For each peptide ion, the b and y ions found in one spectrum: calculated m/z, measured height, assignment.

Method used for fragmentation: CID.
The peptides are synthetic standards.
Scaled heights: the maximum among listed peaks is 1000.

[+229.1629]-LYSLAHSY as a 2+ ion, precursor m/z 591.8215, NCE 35
182.081		10 [y1]
269.113		40 [y2]
343.254		30 [b1]
406.172		100 [y3]
457.768		600 [b6(2+)]
477.209		40 [y4]
501.285		1000 [b7(2+)]
506.318		30 [b2]
677.325		20 [y6]
706.434		120 [b4]
777.471		700 [b5]
840.389		20 [y7]
914.530		70 [b6]
1001.562		10 [b7]

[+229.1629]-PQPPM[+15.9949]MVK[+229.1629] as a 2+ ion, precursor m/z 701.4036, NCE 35
327.223		10 [b1]
376.276		270 [y1]
377.214		50 [y4(2+)]
425.740		20 [y5(2+)]
455.282		1000 [b2]
474.266		120 [y6(2+)]
475.344		70 [y2]
552.334		50 [b3]
606.385		70 [y3]
753.420		20 [y4]
796.422		20 [b5]
850.473		70 [y5]
927.463		40 [b6]
947.526		670 [y6]
1026.531		130 [b7]
1075.584		20 [y7]

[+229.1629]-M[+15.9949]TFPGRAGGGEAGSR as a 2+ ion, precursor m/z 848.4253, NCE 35
345.662		13 [y8(2+)]
377.206		26 [b1]
381.180		26 [y9(2+)]
390.210		1000 [y4]
459.231		13 [y10(2+)]
478.253		79 [b2]
519.252		26 [y5]
536.268		53 [y12(2+)]
576.274		26 [y6]
589.303		53 [b10(2+)]
609.802		276 [y13(2+)]
625.322		132 [b3]
633.295		39 [y7]
653.824		66 [b11(2+)]
660.326		211 [y14(2+)]
690.317		145 [y8]
717.854		26 [b13(2+)]
722.374		53 [b4]
761.354		447 [y9]
779.396		53 [b5]
917.455		13 [y10]
935.497		92 [b6]
974.476		13 [y11]
1006.534		66 [b7]
1063.556		53 [b8]
1071.529		184 [y12]
1120.577		39 [b9]
1177.599		26 [b10]
1218.597		79 [y13]
1306.641		684 [b11]
1319.645		66 [y14]
1434.700		13 [b13]
1521.732		184 [b14]

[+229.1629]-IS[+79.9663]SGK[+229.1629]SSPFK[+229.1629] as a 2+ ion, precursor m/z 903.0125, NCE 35
343.254		220 [b1]
376.276		370 [y1]
506.286		20 [b5(2+)]
510.253		60 [b2]
523.344		70 [y2]
549.802		20 [b6(2+)]
576.363		20 [y6(2+)]
597.285		30 [b3]
604.874		60 [y7(2+)]
620.397		1000 [y3]
641.844		10 [b8(2+)]
648.390		170 [y8(2+)]
654.306		50 [b4]
707.429		460 [y4]
715.378		400 [b9(2+)]
731.889		160 [y9(2+)]
794.461		380 [y5]
1011.564		180 [b5]
1098.596		20 [b6]
1151.719		80 [y6]
1185.628		60 [b7]
1208.740		230 [y7]
1282.681		20 [b8]
1295.772		540 [y8]
1429.749		150 [b9]
1462.771		40 [y9]

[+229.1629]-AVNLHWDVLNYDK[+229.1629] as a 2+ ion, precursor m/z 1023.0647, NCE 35
301.207		47 [b1]
376.276		1000 [y1]
400.276		116 [b2]
490.784		47 [y6(2+)]
491.303		233 [y2]
514.319		488 [b3]
533.288		23 [b7(2+)]
627.403		651 [b4]
641.337		47 [y8(2+)]
654.366		209 [y3]
764.462		791 [b5]
766.409		23 [y10(2+)]
768.409		512 [y4]
777.917		47 [b11(2+)]
823.430		47 [y11(2+)]
835.430		47 [b12(2+)]
872.965		116 [y12(2+)]
881.493		535 [y5]
950.541		326 [b6]
980.561		1000 [y6]
1065.568		1000 [b7]
1095.588		582 [y7]
1164.636		395 [b8]
1277.720		279 [b9]
1281.668		814 [y8]
1391.763		140 [b10]
1418.727		604 [y9]
1531.811		140 [y10]
1554.827		116 [b11]
1645.854		140 [y11]
1669.854		721 [b12]
1744.922		23 [y12]